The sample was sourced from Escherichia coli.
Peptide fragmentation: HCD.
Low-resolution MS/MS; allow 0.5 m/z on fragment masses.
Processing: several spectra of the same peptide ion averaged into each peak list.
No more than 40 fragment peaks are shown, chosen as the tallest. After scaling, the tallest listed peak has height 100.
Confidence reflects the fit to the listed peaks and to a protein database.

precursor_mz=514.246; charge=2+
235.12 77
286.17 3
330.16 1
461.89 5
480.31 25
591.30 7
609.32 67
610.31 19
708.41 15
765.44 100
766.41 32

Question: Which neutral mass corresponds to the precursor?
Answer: 1026.477 Da = 2 × (m/z − 1.00728).

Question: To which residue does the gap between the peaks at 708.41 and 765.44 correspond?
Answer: The gap equals 57.03 and corresponds to glycine (G), which has a residue mass of 57.02.

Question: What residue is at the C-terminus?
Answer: The residue is arginine (R).

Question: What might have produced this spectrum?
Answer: DFGVEFASR
Estimated confidence: 99%

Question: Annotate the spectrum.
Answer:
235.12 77 a2
286.17 3 none
330.16 1 none
461.89 5 none
480.31 25 y4
591.30 7 y5-H2O
609.32 67 y5
610.31 19 y5 iso1
708.41 15 y6
765.44 100 y7
766.41 32 none

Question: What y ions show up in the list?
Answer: y4, y5, y6 and y7.

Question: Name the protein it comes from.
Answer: Nicotinate phosphoribosyltransferase (pncB, P18133), residues 268 to 276.

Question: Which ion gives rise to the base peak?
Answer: At m/z 765.44 the ion is y7, which denotes the last 7 residues (GVEFASR), charge 1+.